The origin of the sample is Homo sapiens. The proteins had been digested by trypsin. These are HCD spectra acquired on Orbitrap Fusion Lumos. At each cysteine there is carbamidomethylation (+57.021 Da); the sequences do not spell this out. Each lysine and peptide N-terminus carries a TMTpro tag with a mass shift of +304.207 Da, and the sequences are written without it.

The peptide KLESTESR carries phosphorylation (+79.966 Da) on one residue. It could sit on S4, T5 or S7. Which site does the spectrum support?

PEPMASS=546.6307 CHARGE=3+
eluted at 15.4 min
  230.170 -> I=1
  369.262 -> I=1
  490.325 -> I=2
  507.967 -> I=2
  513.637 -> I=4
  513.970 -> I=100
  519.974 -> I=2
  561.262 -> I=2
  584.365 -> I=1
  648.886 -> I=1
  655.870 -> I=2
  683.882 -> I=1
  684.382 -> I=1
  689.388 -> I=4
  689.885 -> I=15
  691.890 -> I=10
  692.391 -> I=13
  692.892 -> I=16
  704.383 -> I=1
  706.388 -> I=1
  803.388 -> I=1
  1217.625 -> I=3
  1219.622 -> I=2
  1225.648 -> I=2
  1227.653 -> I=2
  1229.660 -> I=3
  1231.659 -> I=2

It is S7, and not T5, that fits b5^2 at 584.365 and b6^2 at 648.886. The observation of b5^2 at 584.365 and b6^2 at 648.886 is consistent with S7 and inconsistent with S4. The modified residue is S7: KLESTES(ph)R.

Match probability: 0.95
Ions assigned:
369.262 b1^2
490.325 b3^2
584.365 b5^2
648.886 b6^2
561.262 y5-H3PO4
803.388 y7-H3PO4
513.970 precursor-H3PO4^3